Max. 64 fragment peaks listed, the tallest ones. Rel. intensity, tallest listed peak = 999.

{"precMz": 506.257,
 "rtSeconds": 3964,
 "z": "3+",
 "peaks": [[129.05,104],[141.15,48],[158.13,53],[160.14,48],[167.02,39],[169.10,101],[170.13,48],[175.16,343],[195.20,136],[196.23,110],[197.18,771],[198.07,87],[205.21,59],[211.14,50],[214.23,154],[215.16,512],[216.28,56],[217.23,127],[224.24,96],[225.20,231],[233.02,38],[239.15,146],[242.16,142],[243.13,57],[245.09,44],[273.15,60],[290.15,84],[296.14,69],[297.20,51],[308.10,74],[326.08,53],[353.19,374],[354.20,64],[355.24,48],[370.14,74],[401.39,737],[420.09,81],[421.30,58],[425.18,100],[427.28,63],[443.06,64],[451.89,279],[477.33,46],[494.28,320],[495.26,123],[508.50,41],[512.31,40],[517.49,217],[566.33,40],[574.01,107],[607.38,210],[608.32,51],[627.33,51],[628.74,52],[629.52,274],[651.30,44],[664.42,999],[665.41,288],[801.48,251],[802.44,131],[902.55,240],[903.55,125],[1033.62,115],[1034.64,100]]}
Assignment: ELQIMTHGIGFDR
Assignment confidence: almost certain
Close rivals: none close
Theoretical neutral mass: 1515.7504 Da
Share of listed intensity explained: 61%
Backbone bonds with an ion: 9 of 12
Protein's organism: Fusarium oxysporum
Residues the ladder does not order: E1-Q3, G10-F11
Peaks accounted for:
| m/z | ion |
|---|---|
| 175.16 | y1 |
| 290.15 | y2 |
| 494.28 | y4 |
| 607.38 | y5 |
| 664.42 | y6 |
| 801.48 | y7 |
| 401.39 | y7 2+ |
| 902.55 | y8 |
| 451.89 | y8 2+ |
| 1033.62 | y9 |
| 517.49 | y9 2+ |
| 574.01 | y10 2+ |
| 427.28 | b7 2+ |
| 512.31 | b9 2+ |
| 158.13 | y1-NH3 |
| 273.15 | y2-NH3 |
| 477.33 | y4-NH3 |
| 225.20 | b2-H2O |
| 353.19 | b3-H2O |
| 215.16 | a2 |
| 495.26 | y4 isotope |
| 608.32 | y5 isotope |
| 665.41 | y6 isotope |
| 802.44 | y7 isotope |
| 903.55 | y8 isotope |

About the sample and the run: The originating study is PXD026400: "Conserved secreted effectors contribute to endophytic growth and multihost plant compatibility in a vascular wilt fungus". The sample was obtained from Fusarium oxysporum f. sp. lycopersici 4287. Sample details: strain: 4287; extract: secreted proteins, 3 kDa cutoff concentrate, in-gel trypsin digest. Digestion of the proteins employed trypsin. Data were collected on LTQ Orbitrap Elite. The fragment scans are low resolution (about ±0.5 m/z).